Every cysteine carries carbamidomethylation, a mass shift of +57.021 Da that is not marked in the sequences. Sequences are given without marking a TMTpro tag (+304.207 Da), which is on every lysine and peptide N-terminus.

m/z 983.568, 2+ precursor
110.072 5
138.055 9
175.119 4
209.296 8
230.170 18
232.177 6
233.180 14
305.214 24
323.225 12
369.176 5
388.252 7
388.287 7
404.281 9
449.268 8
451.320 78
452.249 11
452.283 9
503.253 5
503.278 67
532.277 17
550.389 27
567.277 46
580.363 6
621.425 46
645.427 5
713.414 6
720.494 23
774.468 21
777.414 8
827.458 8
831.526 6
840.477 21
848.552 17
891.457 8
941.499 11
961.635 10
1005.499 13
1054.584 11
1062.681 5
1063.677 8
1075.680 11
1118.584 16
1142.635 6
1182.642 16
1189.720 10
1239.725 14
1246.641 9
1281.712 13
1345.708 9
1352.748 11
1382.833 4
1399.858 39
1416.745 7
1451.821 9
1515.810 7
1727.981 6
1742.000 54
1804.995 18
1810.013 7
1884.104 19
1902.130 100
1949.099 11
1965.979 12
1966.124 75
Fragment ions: 451.320 (y1); 1966.124 (prec); 503.278 (b2-64); 567.277 (b2); 621.425 (y3); 1399.858 (y10); 550.389 (y2); 305.214 (tag ion); 720.494 (y4); 848.552 (y5); 1182.642 (b8-64); 1118.584 (b7); 1281.712 (b9-64); 1005.499 (b6); 1054.584 (b7-64); 1352.748 (b10-64); 941.499 (b6-64); 1075.680 (y7); 452.249 (b1); 1189.720 (y8); 961.635 (y6); 1345.708 (b9); 1246.641 (b8); 1451.821 (b11-64); 827.458 (b5-64); 777.414 (b4); 891.457 (b5); 1416.745 (b10); 1515.810 (b11); 831.526 (y5-17); 713.414 (b4-64); 1382.833 (y10-17)
Proposed peptide: M(ox)DPLNNLQVAVK (99%)
Elemental formula: C74[13C]14H150N18[15N]4O25S | Calculated monoisotopic mass: 1965.1214 Da | Bonds covered: 10 of 11 | Neutral mass: 1965.121 Da | Order not shown by the fragments: P3-L4

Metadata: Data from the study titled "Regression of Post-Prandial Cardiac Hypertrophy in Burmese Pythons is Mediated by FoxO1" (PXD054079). Sample organism: Python bivittatus. The sample: material: heart ventricle tissue; mixed: pooled feeding timepoints (TMT multiplex). Proteins were subjected to digestion with trypsin. The mass spectrometer used for acquisition was Q Exactive HF-X. The software merged each recognised isotope cluster into one peak at charge 1.